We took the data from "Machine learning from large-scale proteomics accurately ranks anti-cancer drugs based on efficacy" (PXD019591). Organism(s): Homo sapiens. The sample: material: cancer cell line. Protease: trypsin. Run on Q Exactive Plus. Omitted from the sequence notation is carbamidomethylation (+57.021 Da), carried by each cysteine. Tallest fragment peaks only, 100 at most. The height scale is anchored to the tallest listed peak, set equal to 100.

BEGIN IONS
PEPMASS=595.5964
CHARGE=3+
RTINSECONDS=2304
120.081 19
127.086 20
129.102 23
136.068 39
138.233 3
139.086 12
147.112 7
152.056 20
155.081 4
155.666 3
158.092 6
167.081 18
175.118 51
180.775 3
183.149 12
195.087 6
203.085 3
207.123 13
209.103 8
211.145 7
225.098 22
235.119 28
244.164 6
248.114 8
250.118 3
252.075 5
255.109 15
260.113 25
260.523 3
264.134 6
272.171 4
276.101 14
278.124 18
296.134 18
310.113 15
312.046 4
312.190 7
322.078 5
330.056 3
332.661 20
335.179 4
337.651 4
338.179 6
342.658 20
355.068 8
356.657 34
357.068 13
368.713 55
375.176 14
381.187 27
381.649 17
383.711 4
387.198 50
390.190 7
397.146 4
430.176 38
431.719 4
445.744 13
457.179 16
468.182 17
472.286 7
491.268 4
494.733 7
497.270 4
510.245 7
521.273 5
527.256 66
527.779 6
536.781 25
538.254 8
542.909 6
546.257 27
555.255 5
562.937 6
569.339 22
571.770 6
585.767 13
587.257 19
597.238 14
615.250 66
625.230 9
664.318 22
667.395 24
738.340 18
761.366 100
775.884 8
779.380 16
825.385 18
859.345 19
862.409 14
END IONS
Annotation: [(175.118, "y1 +R"), (387.198, "y3 +PD"), (625.230, "y5 +AS[Phospho]"), (381.649, "y6++ +H"), (859.345, "y7 +P"), (430.176, "y7++"), (585.767, "y10++ +PLT"), (296.134, "b3 +ASH"), (468.182, "b5 +GD"), (615.250, "b6 +F"), (356.657, "b7++ +P"), (825.385, "b8 +L"), (158.092, "y1-NH3"), (527.256, "y5-H3PO4"), (264.134, "y5-H3PO4++"), (664.318, "y6-H3PO4"), (332.661, "y6-H3PO4++"), (761.366, "y7-H3PO4"), (381.187, "y7-H3PO4++"), (862.409, "y8-H3PO4"), (536.781, "y10-H3PO4++"), (278.124, "b3-H2O"), (597.238, "b6-H2O"), (571.770, "b11-H2O++"), (587.257, "a6"), (562.937, "precursor-H3PO4+++"), (183.149, "internal-PL-CO"), (195.087, "internal-HG"), (207.123, "internal-PH-CO"), (209.103, "internal-HA"), (211.145, "internal-PL"), (225.098, "internal-SH"), (235.119, "internal-PH"), (310.113, "internal-HGD"), (312.190, "internal-PLT"), (397.146, "internal-SHGD"), (457.179, "internal-HGDF"), (120.081, "imm(F)")]
Putative IDs: {"ASHGDFPLTPHAS[Phospho]PDR": 0.99}
Modifications: phosphorylation on S13
Molecular formula: C74H110N23O27P
Mass error: -0.3 ppm
Intensity explained: 60%
Cleavages seen: 10 of 15
Observed mass: 1783.767 Da